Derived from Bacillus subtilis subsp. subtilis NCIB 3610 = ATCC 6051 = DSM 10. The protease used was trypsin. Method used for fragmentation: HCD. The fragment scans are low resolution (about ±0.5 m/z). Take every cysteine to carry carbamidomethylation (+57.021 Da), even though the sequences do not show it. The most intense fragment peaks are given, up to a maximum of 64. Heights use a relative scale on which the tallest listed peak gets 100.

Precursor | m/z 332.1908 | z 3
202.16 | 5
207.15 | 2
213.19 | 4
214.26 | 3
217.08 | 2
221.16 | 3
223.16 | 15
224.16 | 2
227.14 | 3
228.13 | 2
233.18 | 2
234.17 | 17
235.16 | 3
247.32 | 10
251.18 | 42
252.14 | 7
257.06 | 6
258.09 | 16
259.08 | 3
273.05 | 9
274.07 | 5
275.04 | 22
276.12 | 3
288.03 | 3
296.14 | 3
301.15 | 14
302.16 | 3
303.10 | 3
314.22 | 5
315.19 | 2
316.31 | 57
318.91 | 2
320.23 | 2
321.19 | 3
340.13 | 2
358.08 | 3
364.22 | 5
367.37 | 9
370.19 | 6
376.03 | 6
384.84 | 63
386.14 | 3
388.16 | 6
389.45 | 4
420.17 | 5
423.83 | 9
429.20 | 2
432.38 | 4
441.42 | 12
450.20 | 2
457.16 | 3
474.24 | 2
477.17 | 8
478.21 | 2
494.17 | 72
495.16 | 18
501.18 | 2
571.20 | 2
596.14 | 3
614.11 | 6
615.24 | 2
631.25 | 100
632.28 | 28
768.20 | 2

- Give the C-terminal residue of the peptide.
  R, that is, arginine.

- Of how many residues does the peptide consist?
  It has 8 residues.

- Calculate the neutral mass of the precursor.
  From (m/z − 1.00728) × 3 we get 993.551 Da.

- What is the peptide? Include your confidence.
  1) LLHHYGVR | 0.99

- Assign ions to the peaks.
  631.25 -> y5, 494.17 -> y4, 384.84 -> y6²⁺, 316.31 -> y5²⁺, 251.18 -> b4²⁺, 632.28 -> y5 13C, 495.16 -> y4 13C, 441.42 -> y7²⁺, 477.17 -> y4-NH3, 364.22 -> b3, 227.14 -> b2, 478.21 -> y4-NH3 13C, 501.18 -> b4

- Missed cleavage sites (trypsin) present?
  Zero.

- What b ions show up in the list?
  b2, b3 and b4.

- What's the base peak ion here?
  The ion y5 accounts for m/z 631.25: the last 5 residues (HYGVR), charge 1+.